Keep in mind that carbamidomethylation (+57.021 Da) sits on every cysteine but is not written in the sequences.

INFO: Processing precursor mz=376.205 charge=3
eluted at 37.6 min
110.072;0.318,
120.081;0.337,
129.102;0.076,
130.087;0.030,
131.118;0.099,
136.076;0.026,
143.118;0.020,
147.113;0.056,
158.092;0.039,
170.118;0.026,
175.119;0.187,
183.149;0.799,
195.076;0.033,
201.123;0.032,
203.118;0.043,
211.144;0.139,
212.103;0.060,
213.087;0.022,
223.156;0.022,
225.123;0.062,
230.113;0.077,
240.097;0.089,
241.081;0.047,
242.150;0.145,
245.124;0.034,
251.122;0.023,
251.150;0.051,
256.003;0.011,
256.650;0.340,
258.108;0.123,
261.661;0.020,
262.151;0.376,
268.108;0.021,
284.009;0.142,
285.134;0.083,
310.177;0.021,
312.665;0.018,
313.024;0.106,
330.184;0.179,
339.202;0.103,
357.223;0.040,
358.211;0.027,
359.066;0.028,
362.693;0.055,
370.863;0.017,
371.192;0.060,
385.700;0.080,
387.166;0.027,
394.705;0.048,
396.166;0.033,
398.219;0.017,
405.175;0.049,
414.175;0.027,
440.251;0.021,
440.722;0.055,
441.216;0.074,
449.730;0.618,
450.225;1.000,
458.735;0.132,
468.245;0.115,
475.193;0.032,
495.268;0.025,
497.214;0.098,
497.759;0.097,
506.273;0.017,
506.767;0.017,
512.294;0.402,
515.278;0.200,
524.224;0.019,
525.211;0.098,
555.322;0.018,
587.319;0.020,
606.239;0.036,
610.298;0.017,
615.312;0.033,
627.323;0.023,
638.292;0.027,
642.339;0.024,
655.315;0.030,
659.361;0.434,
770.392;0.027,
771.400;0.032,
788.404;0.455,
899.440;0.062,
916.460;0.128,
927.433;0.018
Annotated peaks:
175.119,y1 +R
262.151,y2 +S
512.294,y4 +HL
256.650,y4 2+
659.361,y5 +F
330.184,y5 2+
788.404,y6 +E
394.705,y6 2+
916.460,y7 +Q
458.735,y7 2+
515.278,y8 2+ +I
211.144,b2 +PI
339.202,b3 +Q
468.245,b4 +E
615.312,b5 +F
158.092,y1-NH3
245.124,y2-NH3
357.223,y3-H2O
358.211,y3-NH3
495.268,y4-NH3
642.339,y5-NH3
770.392,y6-H2O
385.700,y6-H2O 2+
899.440,y7-NH3
449.730,y7-H2O 2+
450.225,y7-NH3 2+
506.273,y8-H2O 2+
506.767,y8-NH3 2+
183.149,a2
440.251,a4
587.319,a5
201.123,int(LS)
223.156,int(HL-CO)
230.113,int(QE-CO)
240.097,int(QE-H2O)
242.150,int(IQ)
251.150,int(HL)
258.108,int(QE)
285.134,int(FH)
371.192,int(IQE)
387.166,int(QEF-H2O)
396.166,int(EFH-H2O)
398.219,int(FHL)
405.175,int(QEF)
414.175,int(EFH)
110.072,H immonium
120.081,F immonium
Best match: PIQEFHLSR
Reliability: 0.99
Molecular formula: C51H79N15O14; Theoretical neutral mass: 1125.5931 Da; Bond coverage: 7 of 8; Species: Homo sapiens

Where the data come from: Sample source (organism): Homo sapiens. The technique used to fragment the peptides was HCD.